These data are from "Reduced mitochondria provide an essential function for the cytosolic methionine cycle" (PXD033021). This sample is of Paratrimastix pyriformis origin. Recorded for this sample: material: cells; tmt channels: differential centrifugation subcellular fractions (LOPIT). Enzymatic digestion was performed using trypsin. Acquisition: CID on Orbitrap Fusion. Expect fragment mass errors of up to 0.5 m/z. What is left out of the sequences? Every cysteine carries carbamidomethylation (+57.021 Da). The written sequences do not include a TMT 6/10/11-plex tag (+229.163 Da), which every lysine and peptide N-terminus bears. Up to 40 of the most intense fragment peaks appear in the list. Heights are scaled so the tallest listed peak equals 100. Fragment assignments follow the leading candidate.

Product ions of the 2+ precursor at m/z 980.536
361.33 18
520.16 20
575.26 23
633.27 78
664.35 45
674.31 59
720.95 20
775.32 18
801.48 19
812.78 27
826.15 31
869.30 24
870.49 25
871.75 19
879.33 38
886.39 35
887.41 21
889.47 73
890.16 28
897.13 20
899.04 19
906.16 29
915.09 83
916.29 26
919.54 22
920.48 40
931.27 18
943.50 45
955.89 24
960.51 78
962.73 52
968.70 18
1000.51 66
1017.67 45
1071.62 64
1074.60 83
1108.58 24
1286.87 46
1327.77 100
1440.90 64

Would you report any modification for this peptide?
Negative.

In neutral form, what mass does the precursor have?
The calculation (m/z − 1.00728) × 2 returns 1959.057 Da.

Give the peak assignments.
520.16 y5; 633.27 y6 +L; 886.39 y9 +PGV; 943.50 y10 +G; 1000.51 y11 +G; 1071.62 y12 +A; 1286.87 y14 +TN; 361.33 b1 +M; 575.26 b3 +TI; 674.31 b4 +V; 775.32 b5 +T; 889.47 b6 +N; 960.51 b7 +A; 1017.67 b8 +G; 1074.60 b9 +G; 1327.77 b12 +PGV; 1440.90 b13 +L; 887.41 y9 isotope

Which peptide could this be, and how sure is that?
MTIVTNAGGPGVLTTDAL
How sure: 99%

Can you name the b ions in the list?
b1, b3, b4, b5, b6, b7, b8, b9, b12 and b13.

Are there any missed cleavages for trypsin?
The peptide contains none.

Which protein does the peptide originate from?
Acetyl-CoA synthetase (PAPYR_1269, A0ABQ8UX06), residues 433 to 450.

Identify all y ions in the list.
y5, y6, y9, y10, y11, y12 and y14.